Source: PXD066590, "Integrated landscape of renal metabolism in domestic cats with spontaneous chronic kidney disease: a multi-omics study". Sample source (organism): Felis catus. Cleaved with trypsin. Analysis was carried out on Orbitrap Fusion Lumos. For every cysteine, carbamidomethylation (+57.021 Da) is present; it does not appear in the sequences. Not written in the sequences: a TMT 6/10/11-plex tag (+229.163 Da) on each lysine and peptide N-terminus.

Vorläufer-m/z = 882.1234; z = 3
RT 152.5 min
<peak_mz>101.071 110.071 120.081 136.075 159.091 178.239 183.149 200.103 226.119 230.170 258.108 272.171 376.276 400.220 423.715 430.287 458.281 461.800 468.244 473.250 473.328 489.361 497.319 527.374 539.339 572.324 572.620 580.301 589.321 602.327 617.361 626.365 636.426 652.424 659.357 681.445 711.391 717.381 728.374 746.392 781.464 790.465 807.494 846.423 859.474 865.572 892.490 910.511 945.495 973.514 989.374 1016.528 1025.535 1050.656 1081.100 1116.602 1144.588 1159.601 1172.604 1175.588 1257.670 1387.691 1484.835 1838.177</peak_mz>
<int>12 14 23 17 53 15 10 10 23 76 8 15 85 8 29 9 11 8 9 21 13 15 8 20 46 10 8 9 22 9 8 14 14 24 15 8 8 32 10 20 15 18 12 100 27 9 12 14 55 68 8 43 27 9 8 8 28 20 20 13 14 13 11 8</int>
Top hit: EVMQEVAQLSQFDEELYK (high)
Mods: only the fixed ones | Calculated monoisotopic mass: 2643.3508 Da | Share of listed intensity explained: 54% | Backbone bonds with an ion: 15 of 17 | From protein: serine--tRNA ligase (SARS1, A0ABI7ZLF4) | Species: Felis catus | Measured neutral mass: 2643.348 Da
What each peak is:
* 101.07 = Q immonium
* 120.08 = F immonium
* 136.08 = Y immonium
* 200.10 = int(AQ)
* 230.17 = cleaved tag
* 258.11 = int(QE)
* 376.28 = y1
* 400.22 = int(AQLS)
* 430.29 = a2
* 458.28 = b2
* 539.34 = y2
* 589.32 = b3
* 652.42 = y3
* 717.38 = b4
* 781.46 = y4
* 846.42 = b5
* 892.49 = y5-H2O
* 910.51 = y5
* 945.50 = b6
* 1016.53 = b7
* 1025.54 = y6
* 1144.59 = b8
* 1172.60 = y7
* 1257.67 = b9
* 1387.69 = y9